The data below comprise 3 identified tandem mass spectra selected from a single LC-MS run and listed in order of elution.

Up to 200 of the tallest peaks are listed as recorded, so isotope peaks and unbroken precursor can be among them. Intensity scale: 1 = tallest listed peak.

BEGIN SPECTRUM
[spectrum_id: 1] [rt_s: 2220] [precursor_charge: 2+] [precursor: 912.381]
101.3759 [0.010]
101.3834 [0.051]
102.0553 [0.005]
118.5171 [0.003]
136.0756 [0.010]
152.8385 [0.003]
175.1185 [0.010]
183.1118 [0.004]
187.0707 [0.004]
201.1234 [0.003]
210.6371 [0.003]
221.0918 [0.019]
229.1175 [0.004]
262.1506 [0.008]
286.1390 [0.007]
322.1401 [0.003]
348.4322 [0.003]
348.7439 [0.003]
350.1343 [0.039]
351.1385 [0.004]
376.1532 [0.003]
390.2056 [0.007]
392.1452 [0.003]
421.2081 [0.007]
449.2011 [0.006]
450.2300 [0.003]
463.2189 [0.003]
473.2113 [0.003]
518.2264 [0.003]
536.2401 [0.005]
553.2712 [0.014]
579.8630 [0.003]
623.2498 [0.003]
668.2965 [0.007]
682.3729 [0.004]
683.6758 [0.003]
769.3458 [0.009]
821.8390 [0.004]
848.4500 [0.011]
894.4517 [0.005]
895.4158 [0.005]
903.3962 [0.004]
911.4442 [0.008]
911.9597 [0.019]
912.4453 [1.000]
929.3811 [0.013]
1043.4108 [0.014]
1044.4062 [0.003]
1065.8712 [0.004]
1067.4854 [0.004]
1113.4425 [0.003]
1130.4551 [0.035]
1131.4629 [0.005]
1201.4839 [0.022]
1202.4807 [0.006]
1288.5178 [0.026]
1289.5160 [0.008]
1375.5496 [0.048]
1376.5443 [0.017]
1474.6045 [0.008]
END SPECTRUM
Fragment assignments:
y1 +R 175.1185
y2 +S 262.1506
y3 +Q 390.2056
y4 +Y 553.2712
y5 +D 668.2965
y6 +T 769.3458
y7 +C[Carbamidomethyl] 929.3811
y8 +N 1043.4108
y9 +S 1130.4551
y10 +A 1201.4839
y11 +S 1288.5178
y12 +S 1375.5496
y13 +V 1474.6045
b2 +YG 221.0918
b3 +E 350.1343
b4 +V 449.2011
b5 +S 536.2401
y15-H2O++ 821.8390
b5-H2O 518.2264
a3 322.1401
a4 421.2081
internal-GE 187.0707
internal-EV-CO 201.1234
internal-EV 229.1175
internal-GEV 286.1390
immonium E 102.0553
immonium Y 136.0756
b3 13C 351.1385
y8 13C 1044.4062
y9 13C 1131.4629
y10 13C 1202.4807
y11 13C 1289.5160
y12 13C 1376.5443
Suggested sequence: YGEVSSASNC[Carbamidomethyl]TDYQSR - 0.99
Cleavages seen: 14 of 15

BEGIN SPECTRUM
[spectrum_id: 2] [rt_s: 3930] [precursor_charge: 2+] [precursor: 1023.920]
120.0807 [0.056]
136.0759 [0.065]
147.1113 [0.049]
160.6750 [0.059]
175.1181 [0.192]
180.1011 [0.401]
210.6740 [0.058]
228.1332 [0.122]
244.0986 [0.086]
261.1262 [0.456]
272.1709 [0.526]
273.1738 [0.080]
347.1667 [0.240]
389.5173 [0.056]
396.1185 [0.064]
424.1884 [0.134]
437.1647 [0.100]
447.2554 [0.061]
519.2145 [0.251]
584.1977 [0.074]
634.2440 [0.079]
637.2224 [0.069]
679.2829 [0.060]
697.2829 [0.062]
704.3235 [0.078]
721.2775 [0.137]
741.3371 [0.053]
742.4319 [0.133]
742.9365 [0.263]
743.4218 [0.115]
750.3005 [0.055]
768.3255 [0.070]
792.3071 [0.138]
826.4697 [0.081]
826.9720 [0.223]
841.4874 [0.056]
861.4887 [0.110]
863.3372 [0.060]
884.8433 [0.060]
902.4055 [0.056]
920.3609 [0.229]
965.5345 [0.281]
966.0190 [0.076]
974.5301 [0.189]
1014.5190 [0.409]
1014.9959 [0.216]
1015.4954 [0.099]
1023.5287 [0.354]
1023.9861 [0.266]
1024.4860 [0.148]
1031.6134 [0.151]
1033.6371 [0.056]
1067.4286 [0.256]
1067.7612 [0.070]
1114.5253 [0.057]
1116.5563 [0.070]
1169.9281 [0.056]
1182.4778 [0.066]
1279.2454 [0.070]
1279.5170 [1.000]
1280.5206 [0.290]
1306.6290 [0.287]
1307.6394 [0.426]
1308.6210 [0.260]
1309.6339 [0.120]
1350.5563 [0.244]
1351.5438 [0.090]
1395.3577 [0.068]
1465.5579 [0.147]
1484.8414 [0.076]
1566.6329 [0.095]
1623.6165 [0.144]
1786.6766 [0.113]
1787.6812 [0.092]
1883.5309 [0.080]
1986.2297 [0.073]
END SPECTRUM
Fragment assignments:
y1 +R 175.1181
y3 +GD 347.1667
y5 +GD 519.2145
y6 +D 634.2440
y7 +S 721.2775
y8 +A 792.3071
y9 +A 863.3372
y10 +G 920.3609
y11 +F 1067.4286
y12 +D 1182.4778
y13 +P 1279.5170
y14 +A 1350.5563
y15 +D 1465.5579
y16 +T 1566.6329
y17 +G 1623.6165
y18 +Y 1786.6766
b2 +IM[Oxidation] 261.1262
b3 +Y 424.1884
b6 +GTD 697.2829
b7 +A 768.3255
y18-H2O++ 884.8433
b6-H2O 679.2829
b7-CH4SO 704.3235
b7-H2O 750.3005
internal-YGTD 437.1647
immonium F 120.0807
immonium Y 136.0759
y13 13C 1280.5206
y18 13C 1787.6812
Suggested sequence: IM[Oxidation]YGTDAPDFGAASDGDGDR - 0.99
Cleavages seen: 16 of 19

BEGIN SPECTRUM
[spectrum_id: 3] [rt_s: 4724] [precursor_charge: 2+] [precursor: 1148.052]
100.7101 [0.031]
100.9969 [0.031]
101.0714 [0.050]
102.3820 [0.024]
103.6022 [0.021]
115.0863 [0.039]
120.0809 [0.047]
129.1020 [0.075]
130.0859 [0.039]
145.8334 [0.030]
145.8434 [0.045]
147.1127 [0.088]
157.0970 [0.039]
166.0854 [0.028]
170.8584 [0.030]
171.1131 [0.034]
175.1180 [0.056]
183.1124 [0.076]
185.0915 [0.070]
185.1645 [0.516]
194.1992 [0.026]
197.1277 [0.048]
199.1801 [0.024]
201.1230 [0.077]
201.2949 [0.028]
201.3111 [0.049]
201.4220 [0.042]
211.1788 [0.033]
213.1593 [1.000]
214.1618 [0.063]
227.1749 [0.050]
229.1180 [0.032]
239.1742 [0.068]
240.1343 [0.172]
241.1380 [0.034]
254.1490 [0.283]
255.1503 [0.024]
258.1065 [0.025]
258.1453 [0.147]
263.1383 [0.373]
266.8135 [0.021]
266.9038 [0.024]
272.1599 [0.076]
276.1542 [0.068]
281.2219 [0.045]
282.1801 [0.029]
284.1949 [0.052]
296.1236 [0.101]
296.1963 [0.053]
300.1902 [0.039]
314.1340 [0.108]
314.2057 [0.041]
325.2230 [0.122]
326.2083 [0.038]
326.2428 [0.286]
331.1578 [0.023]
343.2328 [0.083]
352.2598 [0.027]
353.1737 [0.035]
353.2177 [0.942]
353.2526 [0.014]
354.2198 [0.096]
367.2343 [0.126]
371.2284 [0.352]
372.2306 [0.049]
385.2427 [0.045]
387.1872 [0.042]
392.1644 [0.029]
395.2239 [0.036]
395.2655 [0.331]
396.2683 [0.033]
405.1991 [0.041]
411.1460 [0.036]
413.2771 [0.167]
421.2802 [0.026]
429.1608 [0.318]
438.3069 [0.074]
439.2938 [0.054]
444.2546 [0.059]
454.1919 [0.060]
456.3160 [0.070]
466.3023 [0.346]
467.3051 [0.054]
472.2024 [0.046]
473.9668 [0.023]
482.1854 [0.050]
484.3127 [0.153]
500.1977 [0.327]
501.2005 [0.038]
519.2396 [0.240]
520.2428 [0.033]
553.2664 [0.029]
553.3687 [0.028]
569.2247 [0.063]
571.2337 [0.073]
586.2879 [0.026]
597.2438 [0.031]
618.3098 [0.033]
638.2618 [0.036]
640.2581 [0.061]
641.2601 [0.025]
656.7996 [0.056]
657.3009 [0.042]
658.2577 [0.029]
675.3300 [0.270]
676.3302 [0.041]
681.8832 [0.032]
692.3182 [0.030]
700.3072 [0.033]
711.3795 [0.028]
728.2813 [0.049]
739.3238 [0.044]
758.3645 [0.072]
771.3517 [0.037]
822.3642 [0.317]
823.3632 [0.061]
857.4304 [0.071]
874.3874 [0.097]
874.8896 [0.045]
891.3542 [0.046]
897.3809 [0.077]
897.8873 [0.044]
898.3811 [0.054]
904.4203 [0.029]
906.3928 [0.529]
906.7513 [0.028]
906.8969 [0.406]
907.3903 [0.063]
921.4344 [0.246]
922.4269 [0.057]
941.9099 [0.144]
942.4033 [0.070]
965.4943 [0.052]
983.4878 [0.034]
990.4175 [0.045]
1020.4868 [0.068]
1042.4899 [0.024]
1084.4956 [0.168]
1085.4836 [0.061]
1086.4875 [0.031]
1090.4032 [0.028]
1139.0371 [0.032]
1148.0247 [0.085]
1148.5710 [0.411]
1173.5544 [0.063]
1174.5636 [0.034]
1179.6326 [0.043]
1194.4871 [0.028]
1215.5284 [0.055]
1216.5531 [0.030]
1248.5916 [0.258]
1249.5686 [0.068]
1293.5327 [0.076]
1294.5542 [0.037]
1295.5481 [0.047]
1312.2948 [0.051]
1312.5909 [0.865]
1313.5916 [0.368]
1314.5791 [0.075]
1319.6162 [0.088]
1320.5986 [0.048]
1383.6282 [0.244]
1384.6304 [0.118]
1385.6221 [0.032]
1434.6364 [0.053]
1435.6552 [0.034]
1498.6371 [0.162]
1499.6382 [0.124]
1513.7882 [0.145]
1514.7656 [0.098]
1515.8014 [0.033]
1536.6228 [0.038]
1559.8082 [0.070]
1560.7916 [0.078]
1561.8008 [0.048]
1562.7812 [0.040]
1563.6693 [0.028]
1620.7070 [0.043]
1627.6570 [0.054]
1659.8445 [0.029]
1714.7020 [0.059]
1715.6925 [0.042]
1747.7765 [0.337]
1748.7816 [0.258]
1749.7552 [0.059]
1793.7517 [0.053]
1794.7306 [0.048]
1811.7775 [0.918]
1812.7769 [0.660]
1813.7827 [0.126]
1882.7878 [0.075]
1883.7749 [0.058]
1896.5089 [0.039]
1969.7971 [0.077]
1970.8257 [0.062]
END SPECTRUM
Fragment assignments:
y1 +K 147.1127
y2 +E 276.1542
y3 +E 405.1991
y4 +N 519.2396
y5 +V 618.3098
y6 +G 675.3300
y7 +M[Oxidation] 822.3642
y8 +V 921.4344
y9 +Y 1084.4956
y10 +M 1215.5284
y11 +P 1312.5909
y11++ 656.7996
y12 +A 1383.6282
y12++ 692.3182
y13 +D 1498.6371
y16 +PSE 1811.7775
y16++ 906.3928
y17++ +A 941.9099
b2 +VI 213.1593
b3 +I 326.2428
b4 +S 413.2771
b5 +A 484.3127
y1-H2O 129.1020
y1-NH3 130.0859
y2-H2O 258.1453
y3-H2O 387.1872
y7-CH4SO 758.3645
y8-CH4SO 857.4304
y11-CH4SO 1248.5916
y11-NH3 1295.5481
y16-CH4SO 1747.7765
y16-H2O 1793.7517
y16-H2O++ 897.3809
b4-H2O 395.2655
b5-H2O 466.3023
b10-H2O 965.4943
a2 185.1645
a5 456.3160
prec-H2O++ 1139.0371
internal-GV 157.0970
internal-IS-H2O 183.1124
internal-PS 185.0915
internal-II-CO 199.1801
internal-IS 201.1230
internal-II 227.1749
internal-ISA-H2O 254.1490
internal-YV 263.1383
internal-ISA 272.1599
internal-PSE-H2O 296.1236
internal-IIS-H2O 296.1963
internal-PSE 314.1340
internal-IIS 314.2057
internal-IISA 385.2427
internal-PMY 392.1644
internal-PSED 429.1608
internal-VNEE 472.2024
internal-PSEDA 500.1977
internal-PMYVM[Oxidation] 638.2618
b2 13C 214.1618
internal-ISA-H2O 13C 255.1503
b4-H2O 13C 396.2683
b5-H2O 13C 467.3051
internal-PSEDA 13C 501.2005
y4 13C 520.2428
y11++ 13C 657.3009
y6 13C 676.3302
y7 13C 823.3632
y16-H2O++ 13C 897.8873
y16-H2O++ 13C2 898.3811
y16++ 13C 906.8969
y17++ 13C 942.4033
y11 13C 1313.5916
y12 13C 1384.6304
y12 13C2 1385.6221
y13 13C 1499.6382
y16-CH4SO 13C 1748.7816
y16 13C 1812.7769
y16 13C2 1813.7827
Suggested sequence: VIISAPSEDAPMYVM[Oxidation]GVNEEK - 0.99
Cleavages seen: 17 of 20

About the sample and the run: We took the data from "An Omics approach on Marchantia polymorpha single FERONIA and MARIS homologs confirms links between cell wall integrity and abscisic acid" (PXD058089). The specimen is from Marchantia polymorpha. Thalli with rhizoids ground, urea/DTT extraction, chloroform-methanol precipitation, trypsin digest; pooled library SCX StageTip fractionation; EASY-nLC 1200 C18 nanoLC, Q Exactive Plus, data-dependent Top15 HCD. Conditions of this sample: run type: fraction series; material: thallus with rhizoids; pooled conditions: Tak-1, Tak-2, Mpfer-1, Mpmri-1; extract: strong cation exchange fractionation; fraction: SCX fraction 5. Peptides were produced with trypsin as the protease. Instrument = Q Exactive Plus; fragmentation = HCD.